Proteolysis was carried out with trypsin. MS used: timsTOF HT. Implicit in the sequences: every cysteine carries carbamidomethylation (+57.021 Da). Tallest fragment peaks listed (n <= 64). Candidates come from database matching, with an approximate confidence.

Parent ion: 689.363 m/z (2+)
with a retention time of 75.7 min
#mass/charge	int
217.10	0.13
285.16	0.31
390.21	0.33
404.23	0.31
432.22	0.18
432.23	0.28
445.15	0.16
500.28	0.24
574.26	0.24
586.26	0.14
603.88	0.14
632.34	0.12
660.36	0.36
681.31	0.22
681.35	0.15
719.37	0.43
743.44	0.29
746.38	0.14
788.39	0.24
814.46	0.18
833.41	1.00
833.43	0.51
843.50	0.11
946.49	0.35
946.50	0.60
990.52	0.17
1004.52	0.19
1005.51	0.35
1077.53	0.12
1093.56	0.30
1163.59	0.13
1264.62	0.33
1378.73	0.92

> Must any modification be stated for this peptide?
No.

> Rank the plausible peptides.
IGNFINSELWGK, firm, 99%

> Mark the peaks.
390.21 = y3, 632.34 = y5, 719.37 = y6, 833.41 = y7, 946.50 = y8, 1093.56 = y9, 1264.62 = y11, 285.16 = b3, 432.23 = b4, 746.38 = b7, 404.23 = a4

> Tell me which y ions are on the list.
y3, y5, y6, y7, y8, y9 and y11.

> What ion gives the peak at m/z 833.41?
m/z 833.41 is assigned as y7, that is, the last 7 residues (NSELWGK), charge 1+.

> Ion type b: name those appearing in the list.
b3, b4 and b7.